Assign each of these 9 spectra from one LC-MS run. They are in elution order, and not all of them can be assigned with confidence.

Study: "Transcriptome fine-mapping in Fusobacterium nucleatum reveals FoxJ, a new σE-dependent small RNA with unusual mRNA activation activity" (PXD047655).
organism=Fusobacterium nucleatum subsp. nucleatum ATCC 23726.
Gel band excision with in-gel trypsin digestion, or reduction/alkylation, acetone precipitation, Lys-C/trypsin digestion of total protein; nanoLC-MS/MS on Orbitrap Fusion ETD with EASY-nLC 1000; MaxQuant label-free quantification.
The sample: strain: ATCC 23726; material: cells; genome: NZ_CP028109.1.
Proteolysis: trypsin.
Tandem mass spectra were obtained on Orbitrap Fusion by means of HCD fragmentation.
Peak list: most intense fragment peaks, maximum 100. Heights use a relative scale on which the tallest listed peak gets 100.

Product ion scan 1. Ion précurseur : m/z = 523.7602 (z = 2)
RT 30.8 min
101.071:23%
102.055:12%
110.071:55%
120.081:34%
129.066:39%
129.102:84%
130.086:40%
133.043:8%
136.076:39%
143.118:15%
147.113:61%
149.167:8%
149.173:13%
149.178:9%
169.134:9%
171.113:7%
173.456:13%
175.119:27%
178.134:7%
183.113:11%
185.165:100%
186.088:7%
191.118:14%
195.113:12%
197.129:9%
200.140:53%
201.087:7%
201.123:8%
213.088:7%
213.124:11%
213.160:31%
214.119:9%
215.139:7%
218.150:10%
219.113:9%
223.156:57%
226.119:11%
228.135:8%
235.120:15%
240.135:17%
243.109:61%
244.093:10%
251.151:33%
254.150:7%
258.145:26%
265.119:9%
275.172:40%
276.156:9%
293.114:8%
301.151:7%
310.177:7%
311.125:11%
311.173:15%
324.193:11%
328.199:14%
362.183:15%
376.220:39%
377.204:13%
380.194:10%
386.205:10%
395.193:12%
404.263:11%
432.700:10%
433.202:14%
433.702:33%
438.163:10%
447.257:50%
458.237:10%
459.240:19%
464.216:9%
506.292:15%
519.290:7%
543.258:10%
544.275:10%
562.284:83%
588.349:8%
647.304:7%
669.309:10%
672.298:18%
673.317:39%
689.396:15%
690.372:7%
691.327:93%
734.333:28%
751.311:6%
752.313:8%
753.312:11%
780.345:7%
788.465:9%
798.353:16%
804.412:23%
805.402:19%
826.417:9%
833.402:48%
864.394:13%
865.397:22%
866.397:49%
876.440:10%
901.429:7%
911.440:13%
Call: GANIEN(deam)ATGAK, firm, 99%
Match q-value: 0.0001 | Residues the ladder does not order: G1-A2
Explained peaks: a2 = 101.071; immonium E = 102.055; b2 = 129.066; y1-H2O = 129.102; y1-NH3 = 130.086; y1 = 147.113; y2-H2O = 200.140; y2-NH3 = 201.123; y2 = 218.150; b3 = 243.109; y3-NH3 = 258.145; y3 = 275.172; ATGA internal = 301.151; y4 = 376.220; y5 = 447.257; y6-H2O = 544.275; y6 = 562.284; y7-H2O = 673.317; y7 = 691.327; y8 = 804.412; y9-NH3 = 901.429

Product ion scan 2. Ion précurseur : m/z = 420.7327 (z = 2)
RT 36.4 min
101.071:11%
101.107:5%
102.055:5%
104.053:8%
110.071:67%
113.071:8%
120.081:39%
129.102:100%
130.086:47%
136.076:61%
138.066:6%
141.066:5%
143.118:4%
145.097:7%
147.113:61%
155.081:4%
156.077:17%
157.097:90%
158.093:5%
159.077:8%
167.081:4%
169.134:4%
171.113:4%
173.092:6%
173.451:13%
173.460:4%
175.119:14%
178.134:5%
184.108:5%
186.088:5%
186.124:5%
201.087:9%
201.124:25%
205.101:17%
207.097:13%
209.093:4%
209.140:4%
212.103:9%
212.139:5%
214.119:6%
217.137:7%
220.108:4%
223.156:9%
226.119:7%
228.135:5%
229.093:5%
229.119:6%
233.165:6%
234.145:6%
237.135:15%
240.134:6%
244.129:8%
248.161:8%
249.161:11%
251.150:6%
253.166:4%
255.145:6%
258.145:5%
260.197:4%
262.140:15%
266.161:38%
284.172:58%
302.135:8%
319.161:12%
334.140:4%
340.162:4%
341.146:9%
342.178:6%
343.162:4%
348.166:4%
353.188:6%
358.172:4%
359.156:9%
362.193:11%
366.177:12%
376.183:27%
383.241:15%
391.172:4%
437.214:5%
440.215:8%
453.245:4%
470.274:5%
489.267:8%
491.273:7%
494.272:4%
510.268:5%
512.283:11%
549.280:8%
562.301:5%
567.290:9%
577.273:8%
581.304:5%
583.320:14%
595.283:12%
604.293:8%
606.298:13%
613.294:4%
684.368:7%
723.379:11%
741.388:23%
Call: VGTAEVHK, firm, 99%
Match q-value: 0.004 | Residues the ladder does not order: none
Explained peaks: immonium K = 101.107; immonium E = 102.055; immonium H = 110.071; a2 = 129.102; y1-NH3 = 130.086; GT-H2O internal = 141.066; TA-CO internal = 145.097; y1 = 147.113; TA-H2O internal = 155.081; b2 = 157.097; GT internal = 159.077; TA internal = 173.092; AE internal = 201.087; EV-CO internal = 201.124; VH-CO internal = 209.140; EV internal = 229.119; VH internal = 237.135; b3-H2O = 240.134; b3 = 258.145; y2-H2O = 266.161; y2 = 284.172; TAE internal = 302.135; EVH-H2O internal = 348.166; GTAE internal = 359.156; y7-H2O^2 = 362.193; EVH internal = 366.177; y3 = 383.241; AEVH internal = 437.214; b5-H2O = 440.215; y4-H2O = 494.272; y4 = 512.283; y5 = 583.320; y6 = 684.368; y7-H2O = 723.379; y7 = 741.388

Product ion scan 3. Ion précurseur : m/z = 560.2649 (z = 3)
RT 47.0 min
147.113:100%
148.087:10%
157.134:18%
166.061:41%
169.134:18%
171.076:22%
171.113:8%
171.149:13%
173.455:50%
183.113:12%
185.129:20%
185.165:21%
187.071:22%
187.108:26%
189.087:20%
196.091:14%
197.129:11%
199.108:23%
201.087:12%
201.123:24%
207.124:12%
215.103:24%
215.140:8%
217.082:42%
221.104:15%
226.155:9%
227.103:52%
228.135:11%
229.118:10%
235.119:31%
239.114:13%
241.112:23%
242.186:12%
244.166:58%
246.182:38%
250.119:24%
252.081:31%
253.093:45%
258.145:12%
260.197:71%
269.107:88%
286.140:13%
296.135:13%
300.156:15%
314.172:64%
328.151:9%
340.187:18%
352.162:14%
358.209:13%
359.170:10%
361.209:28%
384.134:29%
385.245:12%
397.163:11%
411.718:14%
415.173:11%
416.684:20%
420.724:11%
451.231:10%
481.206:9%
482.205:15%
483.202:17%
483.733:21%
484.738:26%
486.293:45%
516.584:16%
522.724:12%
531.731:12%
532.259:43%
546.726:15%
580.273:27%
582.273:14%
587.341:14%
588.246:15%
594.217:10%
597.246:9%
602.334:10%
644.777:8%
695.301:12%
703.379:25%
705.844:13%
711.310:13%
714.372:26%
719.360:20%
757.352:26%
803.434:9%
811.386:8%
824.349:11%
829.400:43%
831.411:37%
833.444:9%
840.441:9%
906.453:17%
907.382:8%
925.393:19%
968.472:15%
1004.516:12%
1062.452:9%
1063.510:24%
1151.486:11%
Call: MHDVVEHN(deam)ETPELK, firm, 99%
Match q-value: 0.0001 | Residues the ladder does not order: P11-E12
Explained peaks: y1 = 147.113; a2 = 241.112; y2-H2O = 242.186; y2 = 260.197; b2 = 269.107; DVV internal = 314.172; ETP internal = 328.151; PEL internal = 340.187; HDV internal = 352.162; b3 = 384.134; HDVV internal = 451.231; VEHN(deam) internal = 481.206; b8^2 = 482.205; b4 = 483.202; y8^2 = 484.738; y4 = 486.293; y13^3 = 516.584; b9^2 = 546.726; b5 = 582.273; y5 = 587.341; b10-H2O^2 = 588.246; b10^2 = 597.246; y12^2 = 705.844; b6 = 711.310; y7 = 831.411; y8 = 968.472

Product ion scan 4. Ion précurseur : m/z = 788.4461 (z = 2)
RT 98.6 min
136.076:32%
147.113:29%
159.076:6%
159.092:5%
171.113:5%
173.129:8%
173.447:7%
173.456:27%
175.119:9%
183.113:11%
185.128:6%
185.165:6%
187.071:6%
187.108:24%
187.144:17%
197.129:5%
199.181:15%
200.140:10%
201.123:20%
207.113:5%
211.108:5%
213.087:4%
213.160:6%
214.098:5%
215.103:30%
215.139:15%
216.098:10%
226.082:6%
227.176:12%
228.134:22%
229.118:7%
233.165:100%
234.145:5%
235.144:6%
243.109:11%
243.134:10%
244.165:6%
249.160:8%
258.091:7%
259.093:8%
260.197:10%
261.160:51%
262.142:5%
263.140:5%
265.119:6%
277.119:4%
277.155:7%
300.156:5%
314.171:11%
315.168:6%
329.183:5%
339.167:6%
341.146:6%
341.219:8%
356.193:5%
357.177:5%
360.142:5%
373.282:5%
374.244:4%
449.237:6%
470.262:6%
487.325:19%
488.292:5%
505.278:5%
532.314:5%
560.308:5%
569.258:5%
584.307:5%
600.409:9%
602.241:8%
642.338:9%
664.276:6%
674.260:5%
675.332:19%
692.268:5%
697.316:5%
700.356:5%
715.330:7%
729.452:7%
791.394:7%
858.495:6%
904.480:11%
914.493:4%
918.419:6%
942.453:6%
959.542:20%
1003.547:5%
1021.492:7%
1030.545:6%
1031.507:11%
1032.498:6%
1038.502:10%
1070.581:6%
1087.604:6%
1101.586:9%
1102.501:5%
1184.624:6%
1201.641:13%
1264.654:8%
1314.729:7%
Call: FIINQTEEINLIK selected as M+1, firm, 99%
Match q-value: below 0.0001 | Residues the ladder does not order: F1-I2
Explained peaks: y1 = 147.113; a2 = 233.165; y2 = 260.197; b2 = 261.160; EIN-H2O internal = 339.167; IIN internal = 341.219; INQ internal = 356.193; EIN internal = 357.177; TEE internal = 360.142; y3 = 373.282; b3 = 374.244; EINL internal = 470.262; y4 = 487.325; b4 = 488.292; y5 = 600.409; y6 = 729.452; y7 = 858.495; y8 = 959.542; y9-NH3 = 1070.581; y9 = 1087.604; y10-NH3 = 1184.624; y10 = 1201.641; y11 = 1314.729

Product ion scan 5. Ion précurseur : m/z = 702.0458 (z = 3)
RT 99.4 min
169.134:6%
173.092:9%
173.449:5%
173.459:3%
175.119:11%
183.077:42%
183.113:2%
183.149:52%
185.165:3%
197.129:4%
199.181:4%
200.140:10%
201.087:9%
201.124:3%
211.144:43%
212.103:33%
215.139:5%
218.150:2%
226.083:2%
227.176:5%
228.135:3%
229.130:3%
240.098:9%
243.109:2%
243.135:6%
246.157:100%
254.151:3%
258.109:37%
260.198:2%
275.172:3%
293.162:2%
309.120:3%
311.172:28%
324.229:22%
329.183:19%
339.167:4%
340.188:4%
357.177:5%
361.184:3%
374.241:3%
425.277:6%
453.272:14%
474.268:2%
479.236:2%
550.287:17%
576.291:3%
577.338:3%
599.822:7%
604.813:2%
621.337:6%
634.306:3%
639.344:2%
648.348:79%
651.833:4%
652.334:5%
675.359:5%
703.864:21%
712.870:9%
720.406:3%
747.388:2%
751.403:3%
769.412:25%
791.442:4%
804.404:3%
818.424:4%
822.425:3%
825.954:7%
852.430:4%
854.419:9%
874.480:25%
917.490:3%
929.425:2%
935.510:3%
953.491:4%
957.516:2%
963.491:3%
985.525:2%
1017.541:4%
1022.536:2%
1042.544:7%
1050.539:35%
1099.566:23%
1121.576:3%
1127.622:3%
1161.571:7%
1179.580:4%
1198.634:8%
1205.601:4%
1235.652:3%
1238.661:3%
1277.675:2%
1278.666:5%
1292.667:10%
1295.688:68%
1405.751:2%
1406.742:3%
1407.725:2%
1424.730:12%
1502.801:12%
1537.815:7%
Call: EAGVPILEPVGGH(cam)AVFLDAR, fair, 75%
Explained peaks: VP-CO internal = 169.134; a2 = 173.092; y1 = 175.119; b2-H2O = 183.077; PI-CO internal = 183.149; VP internal = 197.129; IL-CO internal = 199.181; b2 = 201.087; PI internal = 211.144; LE-CO internal = 215.139; IL internal = 227.176; AGV internal = 228.135; y2-NH3 = 229.130; b3-H2O = 240.098; LE internal = 243.135; y2 = 246.157; GVP internal = 254.151; b3 = 258.109; y5^2 = 311.172; PIL internal = 324.229; a4 = 329.183; b4-H2O = 339.167; LEP internal = 340.188; b4 = 357.177; y3 = 361.184; PILE internal = 453.272; y4 = 474.268; y10^2 = 550.287; PVGGH(cam)A internal = 576.291; y11^2 = 599.822; y5 = 621.337; y12-H2O^2 = 639.344; y12^2 = 648.348; y13-H2O^2 = 703.864; y13^2 = 712.870; y6 = 720.406; y14^2 = 769.412; y7 = 791.442; y15^2 = 825.954; y16^2 = 874.480; y8 = 985.525; y9 = 1042.544; y10 = 1099.566; y11 = 1198.634; y12-H2O = 1277.675; y12-NH3 = 1278.666; y12 = 1295.688; y13 = 1424.730; y14 = 1537.815

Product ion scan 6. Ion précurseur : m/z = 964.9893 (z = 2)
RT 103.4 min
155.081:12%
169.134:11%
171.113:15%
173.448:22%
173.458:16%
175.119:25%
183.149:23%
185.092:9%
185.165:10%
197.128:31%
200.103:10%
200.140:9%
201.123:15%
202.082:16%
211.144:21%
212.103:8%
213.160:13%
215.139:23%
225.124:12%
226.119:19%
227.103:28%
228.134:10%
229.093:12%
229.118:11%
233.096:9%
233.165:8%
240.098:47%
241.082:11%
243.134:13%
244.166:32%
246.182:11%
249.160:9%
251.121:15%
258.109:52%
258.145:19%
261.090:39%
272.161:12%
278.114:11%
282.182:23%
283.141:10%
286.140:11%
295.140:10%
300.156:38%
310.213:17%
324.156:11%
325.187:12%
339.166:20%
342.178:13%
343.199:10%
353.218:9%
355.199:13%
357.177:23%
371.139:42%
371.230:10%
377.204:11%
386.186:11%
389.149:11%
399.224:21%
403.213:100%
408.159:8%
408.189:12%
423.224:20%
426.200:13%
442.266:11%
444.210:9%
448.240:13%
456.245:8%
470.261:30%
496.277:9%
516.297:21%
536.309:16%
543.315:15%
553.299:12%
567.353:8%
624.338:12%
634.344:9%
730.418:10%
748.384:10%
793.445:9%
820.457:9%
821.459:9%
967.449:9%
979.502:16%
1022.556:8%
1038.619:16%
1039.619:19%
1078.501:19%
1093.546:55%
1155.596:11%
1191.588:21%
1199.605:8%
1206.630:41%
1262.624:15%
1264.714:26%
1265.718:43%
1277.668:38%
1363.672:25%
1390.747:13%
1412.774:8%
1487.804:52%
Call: EQMEFPEPVISVAVEPK, fair, 70%
Explained peaks: b2-H2O = 240.098; b2-NH3 = 241.082; y2 = 244.166; b2 = 258.109; y3-H2O = 355.199; b3-H2O = 371.139; b3 = 389.149; y5 = 543.315; y10 = 1038.619; y10 M+1 = 1039.619; y12 = 1264.714

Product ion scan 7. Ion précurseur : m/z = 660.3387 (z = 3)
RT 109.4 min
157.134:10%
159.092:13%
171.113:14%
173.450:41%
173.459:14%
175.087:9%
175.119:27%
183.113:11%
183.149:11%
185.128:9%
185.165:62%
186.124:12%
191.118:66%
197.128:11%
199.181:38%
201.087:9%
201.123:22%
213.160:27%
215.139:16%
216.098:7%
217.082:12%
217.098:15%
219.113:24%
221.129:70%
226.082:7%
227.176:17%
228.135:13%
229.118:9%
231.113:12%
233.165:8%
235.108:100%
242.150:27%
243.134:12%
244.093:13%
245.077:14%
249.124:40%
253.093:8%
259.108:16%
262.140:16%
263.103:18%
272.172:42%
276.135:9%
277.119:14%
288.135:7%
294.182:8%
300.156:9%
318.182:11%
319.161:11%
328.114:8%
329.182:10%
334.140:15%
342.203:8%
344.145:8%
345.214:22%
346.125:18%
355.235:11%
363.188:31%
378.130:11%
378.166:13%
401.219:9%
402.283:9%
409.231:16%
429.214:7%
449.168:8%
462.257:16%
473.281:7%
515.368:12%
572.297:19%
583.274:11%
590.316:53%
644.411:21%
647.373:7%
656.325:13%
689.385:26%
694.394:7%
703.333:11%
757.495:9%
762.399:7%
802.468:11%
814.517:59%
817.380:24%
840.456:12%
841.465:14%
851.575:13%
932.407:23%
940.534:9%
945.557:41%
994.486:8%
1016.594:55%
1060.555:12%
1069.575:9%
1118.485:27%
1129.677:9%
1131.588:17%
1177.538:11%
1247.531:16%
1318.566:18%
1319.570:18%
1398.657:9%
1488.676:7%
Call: AFDDLTGKAEELVGAVTDK, firm, 99%
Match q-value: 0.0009 | Residues the ladder does not order: A1-F2, L5-K8, G14-A15, D18-K19
Explained peaks: a2 = 191.118; b2 = 219.113; y2 = 262.140; b3 = 334.140; y3 = 363.188; b4 = 449.168; y4 = 462.257; y6 = 590.316; y7 = 689.385; y8 = 802.468; y10 = 1060.555; y11 = 1131.588; b11 = 1177.538

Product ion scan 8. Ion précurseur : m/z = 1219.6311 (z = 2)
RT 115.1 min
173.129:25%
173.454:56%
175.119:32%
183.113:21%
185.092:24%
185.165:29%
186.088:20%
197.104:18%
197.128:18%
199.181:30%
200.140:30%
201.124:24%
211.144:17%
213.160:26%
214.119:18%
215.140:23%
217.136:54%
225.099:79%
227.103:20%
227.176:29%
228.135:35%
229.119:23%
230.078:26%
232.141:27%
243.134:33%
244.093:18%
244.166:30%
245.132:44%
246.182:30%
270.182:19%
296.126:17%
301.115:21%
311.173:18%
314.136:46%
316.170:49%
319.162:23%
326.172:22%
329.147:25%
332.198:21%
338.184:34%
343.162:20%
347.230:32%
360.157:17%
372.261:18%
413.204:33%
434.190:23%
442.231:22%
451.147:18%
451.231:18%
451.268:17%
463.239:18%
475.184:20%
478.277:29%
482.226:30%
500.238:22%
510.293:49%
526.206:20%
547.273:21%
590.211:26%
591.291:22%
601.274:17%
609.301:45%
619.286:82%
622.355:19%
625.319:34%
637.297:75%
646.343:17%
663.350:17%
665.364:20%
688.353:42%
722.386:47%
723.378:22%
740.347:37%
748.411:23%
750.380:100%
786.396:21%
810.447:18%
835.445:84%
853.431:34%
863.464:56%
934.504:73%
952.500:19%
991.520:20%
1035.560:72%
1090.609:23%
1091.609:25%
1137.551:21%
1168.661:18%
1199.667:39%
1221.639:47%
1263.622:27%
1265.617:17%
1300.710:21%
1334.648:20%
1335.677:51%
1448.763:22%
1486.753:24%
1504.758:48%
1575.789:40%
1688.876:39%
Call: SPEVSHILAGIN(-nh3)GVEVLDDYTVK, fair, 70%
Explained peaks: b2 = 185.092; y2 = 246.182; b3-H2O = 296.126; b3 = 314.136; PEV internal = 326.172; SHI internal = 338.184; y3 = 347.230; b4 = 413.204; SHIL internal = 451.268; b5-H2O = 482.226; b5 = 500.238; y4 = 510.293; a6 = 609.301; b6-H2O = 619.286; y5 = 625.319; b6 = 637.297; PEVSHI internal = 663.350; a7 = 722.386; y6 = 740.347; b7 = 750.380; y7 = 853.431; b8 = 863.464; b9 = 934.504; y8 = 952.500; b10 = 991.520; y12 = 1334.648; b15 = 1486.753; y14 = 1504.758; y15 = 1575.789; y16 = 1688.876

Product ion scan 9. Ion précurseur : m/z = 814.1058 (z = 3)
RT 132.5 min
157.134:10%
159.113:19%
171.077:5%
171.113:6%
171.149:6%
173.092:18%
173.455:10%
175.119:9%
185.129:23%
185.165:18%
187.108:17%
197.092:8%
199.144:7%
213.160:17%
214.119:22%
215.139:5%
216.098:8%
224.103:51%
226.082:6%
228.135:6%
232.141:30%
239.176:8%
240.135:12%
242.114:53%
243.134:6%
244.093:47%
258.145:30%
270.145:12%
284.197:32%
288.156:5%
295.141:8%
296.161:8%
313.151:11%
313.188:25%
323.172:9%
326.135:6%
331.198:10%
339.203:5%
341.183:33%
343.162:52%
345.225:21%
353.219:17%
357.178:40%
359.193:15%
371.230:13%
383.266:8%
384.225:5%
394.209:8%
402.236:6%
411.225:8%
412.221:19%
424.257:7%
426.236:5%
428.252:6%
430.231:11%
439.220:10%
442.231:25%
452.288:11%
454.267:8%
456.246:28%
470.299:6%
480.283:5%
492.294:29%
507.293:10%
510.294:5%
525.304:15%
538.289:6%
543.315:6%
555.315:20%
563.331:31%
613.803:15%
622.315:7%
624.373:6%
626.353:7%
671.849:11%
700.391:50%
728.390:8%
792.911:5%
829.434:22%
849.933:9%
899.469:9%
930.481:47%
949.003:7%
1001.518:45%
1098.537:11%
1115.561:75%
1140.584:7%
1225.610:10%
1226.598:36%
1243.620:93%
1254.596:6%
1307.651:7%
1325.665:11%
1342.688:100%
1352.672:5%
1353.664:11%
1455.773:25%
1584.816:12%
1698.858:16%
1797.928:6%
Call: ATSVALVVNEIVQNATEHAFIGR selected as M+1, firm, 99%
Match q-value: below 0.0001 | Residues the ladder does not order: A1-T2, S3-V4
Explained peaks: AL-CO internal = 157.134; SV-CO internal = 159.113; VA internal = 171.113; VV-CO internal = 171.149; b2 = 173.092; y1 = 175.119; AL internal = 185.129; LV-CO internal = 185.165; SV internal = 187.108; VV internal = 199.144; LV internal = 213.160; VN internal = 214.119; EI-CO internal = 215.139; NE-CO internal = 216.098; NE-H2O internal = 226.082; VQ internal = 228.135; y2 = 232.141; SVA-H2O internal = 240.135; b3-H2O = 242.114; EI internal = 243.134; NE internal = 244.093; SVA internal = 258.145; TSV-H2O internal = 270.145; VAL internal = 284.197; TSV internal = 288.156; VVN internal = 313.188; a4 = 331.198; b4-H2O = 341.183; VNE internal = 343.162; y3 = 345.225; NEI internal = 357.178; b4 = 359.193; SVAL internal = 371.230; VALV internal = 383.266; a5 = 402.236; b5-H2O = 412.221; b5 = 430.231; VVNE internal = 442.231; VNEI internal = 456.246; y4 = 492.294; b6-H2O = 525.304; b6 = 543.315; y5 = 563.331; y11-NH3^2 = 613.803; y11^2 = 622.315; b7-H2O = 624.373; y12^2 = 671.849; y6 = 700.391; y13^2 = 728.390; y14^2 = 792.911; y7 = 829.434; y15^2 = 849.933; y16^2 = 899.469; y8 = 930.481; y17^2 = 949.003; y9 = 1001.518; y10-NH3 = 1098.537; y10 = 1115.561; y11-H2O = 1225.610; y11-NH3 = 1226.598; y11 = 1243.620; y12-NH3 = 1325.665; y12 = 1342.688; y13 = 1455.773; y14 = 1584.816; y15 = 1698.858; y16 = 1797.928